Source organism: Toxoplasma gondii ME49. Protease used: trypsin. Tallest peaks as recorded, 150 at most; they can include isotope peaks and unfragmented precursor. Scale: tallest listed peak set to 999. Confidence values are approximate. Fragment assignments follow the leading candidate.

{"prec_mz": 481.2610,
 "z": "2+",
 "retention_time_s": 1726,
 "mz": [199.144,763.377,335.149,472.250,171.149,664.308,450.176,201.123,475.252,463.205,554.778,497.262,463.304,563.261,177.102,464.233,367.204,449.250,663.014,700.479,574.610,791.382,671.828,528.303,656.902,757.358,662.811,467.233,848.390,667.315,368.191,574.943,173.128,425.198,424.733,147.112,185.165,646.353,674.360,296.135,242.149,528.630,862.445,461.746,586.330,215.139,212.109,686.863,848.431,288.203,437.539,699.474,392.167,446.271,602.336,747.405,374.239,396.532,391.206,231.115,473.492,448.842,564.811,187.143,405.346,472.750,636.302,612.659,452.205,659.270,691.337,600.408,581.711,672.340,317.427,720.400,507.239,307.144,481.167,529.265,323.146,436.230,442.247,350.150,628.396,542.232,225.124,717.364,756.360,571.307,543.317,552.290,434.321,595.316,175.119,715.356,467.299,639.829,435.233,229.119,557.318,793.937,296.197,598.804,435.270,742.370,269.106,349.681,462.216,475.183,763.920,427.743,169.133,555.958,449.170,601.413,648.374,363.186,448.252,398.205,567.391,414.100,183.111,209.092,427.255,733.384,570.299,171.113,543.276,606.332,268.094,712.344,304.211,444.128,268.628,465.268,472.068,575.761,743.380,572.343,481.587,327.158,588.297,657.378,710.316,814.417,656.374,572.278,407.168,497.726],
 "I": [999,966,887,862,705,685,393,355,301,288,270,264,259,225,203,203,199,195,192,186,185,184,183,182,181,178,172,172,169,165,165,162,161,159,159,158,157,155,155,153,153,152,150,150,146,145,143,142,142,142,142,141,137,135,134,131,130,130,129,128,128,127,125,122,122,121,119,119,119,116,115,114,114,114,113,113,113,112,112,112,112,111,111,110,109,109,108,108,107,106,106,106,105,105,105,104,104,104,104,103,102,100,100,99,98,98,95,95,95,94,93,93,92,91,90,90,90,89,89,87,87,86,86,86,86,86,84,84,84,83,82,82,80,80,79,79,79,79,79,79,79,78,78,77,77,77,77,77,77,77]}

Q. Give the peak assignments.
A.
  175.119 y1 +R
  335.149 y2 +C[Carbamidomethyl]
  450.176 y3 +N[Deamidated]
  563.261 y4 +L
  664.308 y5 +T
  763.377 y6 +V
  862.445 y7 +V
  199.144 b2 +VV
  171.149 a2
  472.250 p-18^2
  472.750 p-18^2 iso1

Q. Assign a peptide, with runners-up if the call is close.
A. VVVTLN[Deamidated]C[Carbamidomethyl]R
Confidence: 99%
Competing matches: none close

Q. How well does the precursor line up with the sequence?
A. Computed m/z 481.2604, giving +1.2 ppm error.